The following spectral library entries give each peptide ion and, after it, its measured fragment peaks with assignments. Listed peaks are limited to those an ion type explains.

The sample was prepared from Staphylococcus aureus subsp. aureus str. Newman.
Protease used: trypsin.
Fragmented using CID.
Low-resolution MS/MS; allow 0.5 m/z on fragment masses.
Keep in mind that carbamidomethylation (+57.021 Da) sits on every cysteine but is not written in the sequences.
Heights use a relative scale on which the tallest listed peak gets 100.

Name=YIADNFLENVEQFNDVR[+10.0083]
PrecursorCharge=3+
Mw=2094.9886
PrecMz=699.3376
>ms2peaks
  [284.2, 12] y(2)
  [513.4, 26] y(4)
  [590.3, 34] b(10)²⁺
  [643.4, 6] y(5)-NH3
  [654.6, 18] b(11)²⁺
  [660.4, 40] y(5)
  [686.9, 14] y(11)²⁺
  [724.4, 11] b(6)
  [760.4, 7] y(12)²⁺
  [788.5, 100] y(6)
  [789.4, 30] y(6)+i
  [792.4, 20] b(13)²⁺
  [820.5, 14] b(7)-NH3
  [837.5, 20] b(7)
  [874.9, 5] y(14)²⁺
  [910.4, 25] y(15)²⁺
  [917.5, 70] y(7)
  [956.6, 29] b(16)²⁺
  [966.6, 19] b(8)
  [1080.5, 27] b(9)
  [1130.6, 5] y(9)
  [1179.6, 21] b(10)
  [1436.7, 8] b(12)
$$$$
How sure: high